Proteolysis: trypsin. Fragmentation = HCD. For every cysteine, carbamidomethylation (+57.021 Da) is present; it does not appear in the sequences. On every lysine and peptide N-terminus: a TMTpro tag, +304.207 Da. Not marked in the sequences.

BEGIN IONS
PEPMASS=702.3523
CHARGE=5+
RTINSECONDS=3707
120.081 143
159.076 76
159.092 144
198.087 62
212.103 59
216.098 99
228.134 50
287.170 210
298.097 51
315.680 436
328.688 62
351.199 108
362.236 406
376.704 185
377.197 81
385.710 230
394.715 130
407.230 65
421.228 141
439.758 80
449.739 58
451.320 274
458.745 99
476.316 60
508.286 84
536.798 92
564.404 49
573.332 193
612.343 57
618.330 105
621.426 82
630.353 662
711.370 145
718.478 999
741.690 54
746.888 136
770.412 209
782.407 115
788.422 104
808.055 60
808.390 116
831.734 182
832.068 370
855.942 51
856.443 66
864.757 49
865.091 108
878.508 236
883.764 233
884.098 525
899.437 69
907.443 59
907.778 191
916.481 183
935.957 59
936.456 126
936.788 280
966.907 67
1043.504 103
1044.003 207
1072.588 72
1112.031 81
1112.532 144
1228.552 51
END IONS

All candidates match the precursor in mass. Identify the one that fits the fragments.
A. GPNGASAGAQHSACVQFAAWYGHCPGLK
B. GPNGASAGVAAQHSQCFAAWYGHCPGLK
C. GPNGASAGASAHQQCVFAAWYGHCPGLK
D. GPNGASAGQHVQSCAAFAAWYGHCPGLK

B, GPNGASAGVAAQHSQCFAAWYGHCPGLK. b and y ions that find a matching peak: 25 for A, 31 for B, 25 for C and 25 for D.

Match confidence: 0.99
Peak assignments: {"y4": 718.48, "b4": 630.35, "y21³⁺ iso1": 884.10, "b1": 362.24, "y19³⁺ iso1": 832.07, "y23³⁺ iso1": 936.79, "y1": 451.32, "y5": 878.51, "y21³⁺": 883.76, "b6-H2O": 770.41, "b19²⁺": 1044.00, "b3": 573.33, "b8": 916.48, "y19³⁺": 831.73, "y9²⁺": 711.37, "W immonium": 159.09, "y16²⁺ iso1": 1112.53, "F immonium": 120.08, "y10²⁺": 746.89, "y23³⁺": 936.46, "y18³⁺ iso1": 808.39, "y11²⁺": 782.41, "y20³⁺ iso1": 865.09, "y8²⁺": 618.33, "b6": 788.42, "y15²⁺": 1043.50, "internal SQ": 216.10, "y7²⁺": 536.80, "y6²⁺": 508.29, "y3": 621.43, "y16²⁺": 1112.03, "y5²⁺": 439.76, "internal AS": 159.08, "y7": 1072.59, "b16²⁺": 899.44, "y12²⁺ iso1": 856.44, "internal SQ-H2O": 198.09, "y18³⁺": 808.06, "y22³⁺": 907.44, "y13²⁺": 935.96, "internal PN": 212.10, "b4-H2O": 612.34, "y16³⁺": 741.69, "y12²⁺": 855.94, "internal HC": 298.10, "internal AGV": 228.13, "y20³⁺": 864.76, "y2": 564.40}